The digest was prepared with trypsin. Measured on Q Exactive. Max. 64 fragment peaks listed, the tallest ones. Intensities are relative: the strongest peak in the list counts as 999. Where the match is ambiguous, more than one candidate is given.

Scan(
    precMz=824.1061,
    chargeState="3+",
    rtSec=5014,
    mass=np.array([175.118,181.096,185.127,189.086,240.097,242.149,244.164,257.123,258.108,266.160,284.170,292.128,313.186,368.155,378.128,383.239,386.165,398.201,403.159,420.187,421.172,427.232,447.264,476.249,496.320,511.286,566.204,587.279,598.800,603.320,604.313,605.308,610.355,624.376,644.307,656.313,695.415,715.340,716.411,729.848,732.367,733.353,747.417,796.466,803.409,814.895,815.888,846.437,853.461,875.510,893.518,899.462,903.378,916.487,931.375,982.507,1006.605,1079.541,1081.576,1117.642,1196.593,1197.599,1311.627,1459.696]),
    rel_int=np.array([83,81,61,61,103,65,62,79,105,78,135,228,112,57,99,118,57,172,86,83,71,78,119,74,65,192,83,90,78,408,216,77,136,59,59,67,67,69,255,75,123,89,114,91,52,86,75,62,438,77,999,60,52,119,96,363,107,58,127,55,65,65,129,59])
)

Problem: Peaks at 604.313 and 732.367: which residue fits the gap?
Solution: For a gap of 128.054, the match is glutamine (Q), with residue mass 128.059.

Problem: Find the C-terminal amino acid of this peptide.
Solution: Lysine [K].

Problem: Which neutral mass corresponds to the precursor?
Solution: 2469.296 Da, which is the difference m/z − 1.00728 multiplied by 3.

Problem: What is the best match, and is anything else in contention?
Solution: {"LAQQYQLAYQEQIPTAQIVHK": "99%"}

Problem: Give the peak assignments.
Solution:
185.13 b2
266.16 y2-H2O
284.17 y2
313.19 b3
368.16 int QEQ-H2O
383.24 y3
386.17 int QEQ
398.20 int PTAQ
403.16 int YQE-H2O
420.19 int QQY
421.17 int YQE
447.26 y8 2+
476.25 int YQLA
496.32 y4
511.29 int PTAQI
587.28 b5-NH3
604.31 b5
610.36 int PTAQIV
624.38 y5
695.42 y6
715.34 b6-NH3
732.37 b6
796.47 y7
875.51 y8-H2O
893.52 y8
899.46 b8-NH3
916.49 b8
1006.61 y9
1079.54 b9
1117.64 y10-NH3

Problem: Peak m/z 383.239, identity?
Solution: The signal at m/z 383.239 is annotated y3: the last 3 residues (VHK), charge 1+.

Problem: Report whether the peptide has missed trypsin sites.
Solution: Zero.

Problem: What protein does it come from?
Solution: Proteasome subunit alpha type (MEDL_62465, A0A8S3UYV2), residues 92 to 112.

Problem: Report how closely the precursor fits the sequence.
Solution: Since the calculated m/z is 824.1078, the error works out to -2.1 ppm.